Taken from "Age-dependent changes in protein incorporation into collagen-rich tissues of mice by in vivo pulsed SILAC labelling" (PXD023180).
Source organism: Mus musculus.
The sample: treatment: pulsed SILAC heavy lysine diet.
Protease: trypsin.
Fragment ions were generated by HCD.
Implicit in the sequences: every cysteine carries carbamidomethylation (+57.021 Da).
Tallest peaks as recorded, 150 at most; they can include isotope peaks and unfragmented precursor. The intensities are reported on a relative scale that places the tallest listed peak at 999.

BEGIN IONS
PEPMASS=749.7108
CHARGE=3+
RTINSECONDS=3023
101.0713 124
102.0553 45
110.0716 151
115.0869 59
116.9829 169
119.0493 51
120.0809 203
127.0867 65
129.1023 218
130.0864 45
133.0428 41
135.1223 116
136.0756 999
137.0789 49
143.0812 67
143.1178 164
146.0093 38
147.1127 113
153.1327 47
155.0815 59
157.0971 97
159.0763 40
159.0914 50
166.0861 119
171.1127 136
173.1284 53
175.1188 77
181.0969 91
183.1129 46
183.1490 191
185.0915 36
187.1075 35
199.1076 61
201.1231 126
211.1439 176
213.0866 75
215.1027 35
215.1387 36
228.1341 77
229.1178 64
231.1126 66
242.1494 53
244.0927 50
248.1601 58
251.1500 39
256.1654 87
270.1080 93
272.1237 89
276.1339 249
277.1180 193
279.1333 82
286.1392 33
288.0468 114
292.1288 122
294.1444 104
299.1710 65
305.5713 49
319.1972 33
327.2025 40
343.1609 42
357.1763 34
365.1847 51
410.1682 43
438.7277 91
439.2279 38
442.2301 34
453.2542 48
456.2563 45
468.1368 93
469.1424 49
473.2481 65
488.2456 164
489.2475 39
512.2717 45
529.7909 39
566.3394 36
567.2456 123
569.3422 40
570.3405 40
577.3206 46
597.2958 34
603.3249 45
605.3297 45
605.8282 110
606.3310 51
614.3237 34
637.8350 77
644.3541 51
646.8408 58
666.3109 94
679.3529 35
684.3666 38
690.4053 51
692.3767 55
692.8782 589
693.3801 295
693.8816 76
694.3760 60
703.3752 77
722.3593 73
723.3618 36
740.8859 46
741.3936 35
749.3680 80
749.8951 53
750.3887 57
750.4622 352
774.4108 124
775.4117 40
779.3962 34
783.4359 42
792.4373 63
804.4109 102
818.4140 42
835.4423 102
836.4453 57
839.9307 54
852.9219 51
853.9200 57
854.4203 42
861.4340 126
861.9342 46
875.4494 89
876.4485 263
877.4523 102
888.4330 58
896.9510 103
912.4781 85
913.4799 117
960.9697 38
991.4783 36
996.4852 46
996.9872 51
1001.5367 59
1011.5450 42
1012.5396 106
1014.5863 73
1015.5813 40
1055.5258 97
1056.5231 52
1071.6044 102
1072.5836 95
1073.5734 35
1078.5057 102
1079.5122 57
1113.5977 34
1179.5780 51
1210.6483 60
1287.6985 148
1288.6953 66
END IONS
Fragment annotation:
175.1188 y1
488.2456 y4
703.3752 y6
774.4108 y7
1001.5367 y9
1072.5836 y10
853.9200 y15^2+
960.9697 y17^2+
996.4852 y18^2+
157.0971 b2
256.1654 b3
327.2025 b4
442.2301 b5
129.1023 a2
228.1341 internal-GVA
286.1392 internal-VAD
299.1710 internal-LAN
343.1609 internal-GVAD
357.1763 internal-NEL
102.0553 E immonium
136.0756 Y immonium
137.0789 Y immonium M+1
489.2475 y4 M+1
775.4117 y7 M+1
854.4203 y15^2+ M+1
996.9872 y18^2+ M+1
Peptide call: VGVADVDYNELANIASKPSER - fairly high
Molecular formula: C96H155N27O35
Cleavages seen: 11 of 20
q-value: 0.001
Protein: Collagen alpha-1(XII) chain (Col12a1, Q60847)
Taxon: Mus musculus
Observed mass: 2246.111 Da
Specificity: one end was not made by the enzyme